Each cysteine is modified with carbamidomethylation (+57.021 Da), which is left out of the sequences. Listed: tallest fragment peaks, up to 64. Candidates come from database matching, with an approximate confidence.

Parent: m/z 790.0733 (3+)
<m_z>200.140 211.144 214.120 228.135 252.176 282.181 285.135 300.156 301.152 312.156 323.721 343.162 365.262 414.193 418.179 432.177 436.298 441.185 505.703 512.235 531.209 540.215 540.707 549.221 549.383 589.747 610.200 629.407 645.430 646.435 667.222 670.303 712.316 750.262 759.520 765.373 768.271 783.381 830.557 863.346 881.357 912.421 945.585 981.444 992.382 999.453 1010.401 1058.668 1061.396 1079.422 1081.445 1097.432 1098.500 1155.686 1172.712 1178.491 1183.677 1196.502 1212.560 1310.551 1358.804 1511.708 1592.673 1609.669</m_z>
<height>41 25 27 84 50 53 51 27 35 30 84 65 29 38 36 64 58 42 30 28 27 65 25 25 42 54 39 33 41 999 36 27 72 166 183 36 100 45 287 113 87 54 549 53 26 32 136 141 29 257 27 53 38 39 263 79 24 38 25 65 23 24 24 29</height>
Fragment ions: 200.140 is int. NL-CO, 211.144 is int. IP, 214.120 is int. VN, 228.135 is int. NL, 252.176 is y(2), 282.181 is int. AIP, 285.135 is b(2), 300.156 is int. LDA, 301.152 is int. SVN, 323.721 is y(6) 2+, 343.162 is int. NLD, 365.262 is y(3), 432.177 is b(8)-H2O 2+, 436.298 is y(4), 441.185 is b(8) 2+, 505.703 is b(9) 2+, 540.215 is b(10)-H2O 2+, 549.221 is b(10) 2+, 549.383 is y(5), 589.747 is b(11)-H2O 2+, 610.200 is b(5), 629.407 is y(6)-NH3, 646.435 is y(6), 667.222 is b(6), 670.303 is b(7)-H3PO4, 712.316 is b(13) 2+, 750.262 is b(7)-H2O, 759.520 is y(7), 768.271 is b(7), 783.381 is b(8)-H3PO4, 830.557 is y(8), 863.346 is b(8)-H2O, 881.357 is b(8), 912.421 is b(9)-H3PO4, 945.585 is y(9), 992.382 is b(9)-H2O, 999.453 is b(10)-H3PO4, 1010.401 is b(9), 1058.668 is y(10), 1079.422 is b(10)-H2O, 1097.432 is b(10), 1155.686 is y(11)-NH3, 1172.712 is y(11), 1178.491 is b(11)-H2O, 1196.502 is b(11), 1212.560 is b(12)-H3PO4, 1310.551 is b(12), 1358.804 is y(13), 1511.708 is b(15)-H3PO4, 1592.673 is b(15)-NH3
Best match: HFS[+79.9663]SAGTIESVNLDAIPLAIAR[+6.0201] - 0.60 / HFSS[+79.9663]AGTIESVNLDAIPLAIAR[+6.0201] - 0.40
Source protein: Capping protein-inhibiting regulator of actin dynamics (CRACD, Q6ZU35); Residues: 130-151; Protein's organism: Homo sapiens; Precursor neutral mass: 2367.198 Da

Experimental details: The sample originates from Homo sapiens. Sample details: strain: Jurkat (CD22BBz CAR clone) co-incubated with NALM6; material: cells; time: 15 min co-incubation; extract: phosphopeptides (TiO2 and Fe-NTA enrichment); fraction: high pH fraction 11. Protease used: trypsin. Precursors were fragmented using HCD; instrument: Q Exactive HF-X.